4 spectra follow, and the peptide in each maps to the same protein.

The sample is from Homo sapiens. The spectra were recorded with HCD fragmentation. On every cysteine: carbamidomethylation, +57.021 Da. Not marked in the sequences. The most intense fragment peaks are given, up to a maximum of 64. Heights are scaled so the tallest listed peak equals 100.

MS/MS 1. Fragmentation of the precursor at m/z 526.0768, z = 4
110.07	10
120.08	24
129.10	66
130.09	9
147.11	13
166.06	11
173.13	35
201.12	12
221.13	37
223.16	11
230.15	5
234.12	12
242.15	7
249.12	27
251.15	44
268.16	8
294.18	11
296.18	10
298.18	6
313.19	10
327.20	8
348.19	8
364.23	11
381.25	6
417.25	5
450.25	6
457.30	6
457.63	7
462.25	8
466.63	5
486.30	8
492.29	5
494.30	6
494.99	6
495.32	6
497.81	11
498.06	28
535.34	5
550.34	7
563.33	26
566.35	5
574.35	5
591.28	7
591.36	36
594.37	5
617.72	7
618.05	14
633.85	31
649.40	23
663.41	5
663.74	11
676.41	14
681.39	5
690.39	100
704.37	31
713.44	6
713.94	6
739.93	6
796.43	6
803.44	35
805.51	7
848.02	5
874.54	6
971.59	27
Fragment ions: 147.11 y1, 294.18 y2, 494.30 y4, 296.18 y5(2+), 874.54 y8, 971.59 y9, 486.30 y9(2+), 550.34 y10(2+), 649.40 y12(2+), 713.44 y13(2+), 617.72 y17(3+), 663.41 y18(3+), 497.81 y18(4+), 251.15 b2, 364.23 b3, 492.29 b4, 563.33 b5, 676.41 b6, 466.63 b13(3+), 848.02 b16(2+), 129.10 y1-H2O, 130.09 y1-NH3, 223.16 a2, 535.34 a5, 268.16 PGL internal, 298.18 LPS internal, 313.19 LQA internal, 327.20 KPT internal, 348.19 SLF internal, 381.25 PGLL internal, 450.25 HLQA internal, 110.07 H immonium, 120.08 F immonium, 618.05 y17(3+) isotope, 663.74 y18(3+) isotope, 713.94 y13(2+) isotope
Potential peptides:
* LHLQALKPTKPGLLPSLFK | 0.99

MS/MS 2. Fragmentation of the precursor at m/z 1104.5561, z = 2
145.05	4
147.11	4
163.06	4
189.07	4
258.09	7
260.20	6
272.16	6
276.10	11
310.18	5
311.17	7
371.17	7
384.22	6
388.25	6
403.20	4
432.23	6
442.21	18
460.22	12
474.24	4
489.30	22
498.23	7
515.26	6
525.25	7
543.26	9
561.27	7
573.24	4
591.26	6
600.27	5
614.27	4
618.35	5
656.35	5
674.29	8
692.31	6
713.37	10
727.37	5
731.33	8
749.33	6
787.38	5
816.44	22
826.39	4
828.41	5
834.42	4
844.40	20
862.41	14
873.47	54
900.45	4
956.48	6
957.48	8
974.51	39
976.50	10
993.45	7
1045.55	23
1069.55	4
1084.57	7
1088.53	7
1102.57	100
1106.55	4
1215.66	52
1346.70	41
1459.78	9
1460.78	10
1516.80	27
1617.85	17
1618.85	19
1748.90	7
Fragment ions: 147.11 y1, 260.20 y2, 388.25 y3, 489.30 y4, 816.44 y7, 873.47 y8, 974.51 y9, 1045.55 y10, 1102.57 y11, 1215.66 y12, 1346.70 y13, 1459.78 y14, 1516.80 y15, 1617.85 y16, 1748.90 y17, 189.07 b2, 276.10 b3, 460.22 b5, 591.26 b6, 692.31 b7, 749.33 b8, 862.41 b9, 993.45 b10, 957.48 y9-NH3, 1084.57 y11-H2O, 258.09 b3-H2O, 371.17 b4-H2O, 442.21 b5-H2O, 844.40 b9-H2O, 1088.53 b11-H2O, 432.23 a5, 834.42 a9, 272.16 SLA internal, 403.20 MSLA internal, 1460.78 y14 isotope, 1618.85 y16 isotope
Potential peptides:
* GMSLAMTGLMLGATGPTETQIK | 0.99

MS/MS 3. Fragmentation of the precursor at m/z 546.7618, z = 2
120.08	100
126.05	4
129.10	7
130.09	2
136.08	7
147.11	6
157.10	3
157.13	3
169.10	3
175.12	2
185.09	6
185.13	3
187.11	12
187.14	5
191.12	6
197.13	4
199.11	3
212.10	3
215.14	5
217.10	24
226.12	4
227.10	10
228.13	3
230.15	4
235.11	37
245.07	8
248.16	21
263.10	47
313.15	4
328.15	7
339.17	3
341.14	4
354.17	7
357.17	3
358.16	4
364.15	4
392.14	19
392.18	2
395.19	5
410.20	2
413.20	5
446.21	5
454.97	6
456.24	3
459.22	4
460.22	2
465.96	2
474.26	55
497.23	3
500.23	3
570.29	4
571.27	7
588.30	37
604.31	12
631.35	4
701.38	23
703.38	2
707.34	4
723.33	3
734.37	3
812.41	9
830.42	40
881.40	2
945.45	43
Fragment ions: 147.11 y1, 248.16 y2, 474.26 y4, 588.30 y5, 701.38 y6, 830.42 y7, 945.45 y8, 263.10 b2, 392.14 b3, 129.10 y1-H2O, 130.09 y1-NH3, 230.15 y2-H2O, 456.24 y4-H2O, 570.29 y5-H2O, 571.27 y5-NH3, 812.41 y7-H2O, 235.11 a2, 364.15 a3, 199.11 PE-CO internal, 212.10 NP internal, 227.10 PE internal, 228.13 IN internal, 245.07 DE internal, 328.15 PET internal, 339.17 EIN-H2O internal, 341.14 NPE internal, 357.17 EIN internal, 358.16 DEI internal, 120.08 F immonium
Potential peptides:
* FDEINPETK | 0.99

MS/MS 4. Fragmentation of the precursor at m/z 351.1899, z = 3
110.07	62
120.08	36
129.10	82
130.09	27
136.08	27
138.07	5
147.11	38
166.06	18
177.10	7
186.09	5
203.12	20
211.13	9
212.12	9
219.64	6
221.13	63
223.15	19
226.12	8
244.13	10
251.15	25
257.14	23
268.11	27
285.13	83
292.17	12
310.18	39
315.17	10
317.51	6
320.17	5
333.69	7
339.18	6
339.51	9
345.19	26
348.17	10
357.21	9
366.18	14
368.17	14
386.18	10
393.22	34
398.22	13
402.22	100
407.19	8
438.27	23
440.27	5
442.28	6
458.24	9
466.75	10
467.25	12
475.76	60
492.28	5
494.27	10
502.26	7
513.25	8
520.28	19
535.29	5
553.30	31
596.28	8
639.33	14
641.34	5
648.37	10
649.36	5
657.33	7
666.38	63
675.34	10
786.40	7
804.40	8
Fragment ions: 147.11 y1, 310.18 y2, 438.27 y3, 219.64 y3(2+), 553.30 y4, 666.38 y5, 333.69 y5(2+), 402.22 y6(2+), 475.76 y7(2+), 317.51 y7(3+), 386.18 b3, 129.10 y1-H2O, 130.09 y1-NH3, 292.17 y2-H2O, 211.13 y3-NH3(2+), 535.29 y4-H2O, 648.37 y5-H2O, 393.22 y6-H2O(2+), 466.75 y7-H2O(2+), 368.17 b3-H2O, 596.28 b5-H2O, 221.13 a2, 345.19 p-H2O(3+), 223.15 HL-CO internal, 244.13 DK internal, 251.15 HL internal, 257.14 FH-CO internal, 285.13 FH internal, 357.21 LDK internal, 366.18 HLD internal, 398.22 FHL internal, 407.19 DKY internal, 494.27 HLDK internal, 513.25 FHLD internal, 520.28 LDKY internal, 110.07 H immonium, 120.08 F immonium, 136.08 Y immonium
Potential peptides:
* TFHLDKYK | 0.99

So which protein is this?
Protein Z-dependent protease inhibitor (SERPINA10, Q9UK55).

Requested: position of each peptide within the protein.
GMSLAMTGLMLGATGPTETQIK (104-125), LHLQALKPTKPGLLPSLFK (128-146), FDEINPETK (221-229), TFHLDKYK (255-262).

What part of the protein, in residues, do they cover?
Coverage 13% (58/444 residues).